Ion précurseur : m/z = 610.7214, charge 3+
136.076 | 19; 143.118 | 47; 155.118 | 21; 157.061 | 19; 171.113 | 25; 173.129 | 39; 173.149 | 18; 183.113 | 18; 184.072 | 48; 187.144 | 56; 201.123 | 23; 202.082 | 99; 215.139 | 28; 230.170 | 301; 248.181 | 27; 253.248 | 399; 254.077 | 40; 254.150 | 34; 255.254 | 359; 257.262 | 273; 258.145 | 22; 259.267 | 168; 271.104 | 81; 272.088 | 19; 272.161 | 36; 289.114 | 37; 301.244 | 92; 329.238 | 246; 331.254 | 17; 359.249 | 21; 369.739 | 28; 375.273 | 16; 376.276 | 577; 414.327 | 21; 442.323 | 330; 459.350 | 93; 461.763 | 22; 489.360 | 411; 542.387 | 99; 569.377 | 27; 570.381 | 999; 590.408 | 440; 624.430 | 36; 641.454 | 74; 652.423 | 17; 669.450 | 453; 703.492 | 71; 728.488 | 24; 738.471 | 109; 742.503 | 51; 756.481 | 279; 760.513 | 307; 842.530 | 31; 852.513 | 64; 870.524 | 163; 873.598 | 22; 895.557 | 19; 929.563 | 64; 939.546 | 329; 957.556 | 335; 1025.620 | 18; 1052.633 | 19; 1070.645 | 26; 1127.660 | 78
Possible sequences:
  [TMT6plex]-VLQVSNSLGLTLK[TMT6plex] (confident, 99%)
Modifications: a TMT 6/10/11-plex tag on the N-terminus and a TMT 6/10/11-plex tag on K13
Elemental formula: C77[13C]8H150N18[15N]2O23
Monoisotopic mass: 1829.1392 Da
Error: +1.7 ppm
Explained intensity: 80%
Bond coverage: 12 of 12
Protein match: hydroxyacylglutathione hydrolase (KIW84_021973, A0A9D5B4P6)
Protein positions: 36-48
Taxon: Pisum sativum
Residues the ladder does not order: none
Identified fragments:
136.076 | 19 <?>; 143.118 | 47 <internal LG-CO>; 155.118 | 21 <?>; 157.061 | 19 <?>; 171.113 | 25 <internal LG>; 173.129 | 39 <internal SL-CO>; 173.149 | 18 <?>; 183.113 | 18 <internal SL-H2O>; 184.072 | 48 <internal SN-H2O>; 187.144 | 56 <internal LT-CO>; 201.123 | 23 <internal SL>; 202.082 | 99 <internal SN>; 215.139 | 28 <internal LT>; 230.170 | 301 <whole tag>; 248.181 | 27 <?>; 253.248 | 399 <?>; 254.077 | 40 <?>; 254.150 | 34 <internal GLT-H2O>; 255.254 | 359 <?>; 257.262 | 273 <?>; 258.145 | 22 <internal SLG>; 259.267 | 168 <?>; 271.104 | 81 <internal SNS-H2O>; 272.088 | 19 <?>; 272.161 | 36 <internal GLT>; 289.114 | 37 <internal SNS>; 301.244 | 92 <a1>; 329.238 | 246 <b1>; 331.254 | 17 <?>; 359.249 | 21 <y1-NH3>; 369.739 | 28 <?>; 375.273 | 16 <?>; 376.276 | 577 <y1>; 414.327 | 21 <a2>; 442.323 | 330 <b2>; 459.350 | 93 <?>; 461.763 | 22 <?>; 489.360 | 411 <y2>; 542.387 | 99 <a3>; 569.377 | 27 <?>; 570.381 | 999 <b3>; 590.408 | 440 <y3>; 624.430 | 36 <?>; 641.454 | 74 <a4>; 652.423 | 17 <b4-NH3>; 669.450 | 453 <b4>; 703.492 | 71 <y4>; 728.488 | 24 <a5>; 738.471 | 109 <b5-H2O>; 742.503 | 51 <y5-H2O>; 756.481 | 279 <b5>; 760.513 | 307 <y5>; 842.530 | 31 <a6>; 852.513 | 64 <b6-H2O>; 870.524 | 163 <b6>; 873.598 | 22 <y6>; 895.557 | 19 <?>; 929.563 | 64 <a7>; 939.546 | 329 <b7-H2O>; 957.556 | 335 <b7>; 1025.620 | 18 <?>; 1052.633 | 19 <b8-H2O>; 1070.645 | 26 <b8>; 1127.660 | 78 <b9>

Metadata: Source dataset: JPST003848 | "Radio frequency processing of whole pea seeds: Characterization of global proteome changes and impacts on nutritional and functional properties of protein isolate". The sample comes from Lathyrus oleraceus subsp. oleraceus. Protein isolate from pea seeds, TMT labelling, fractionation into 8 fractions per plex, LC-MS/MS on Q Exactive. Proteins were cut into peptides with trypsin. The data come from Q Exactive.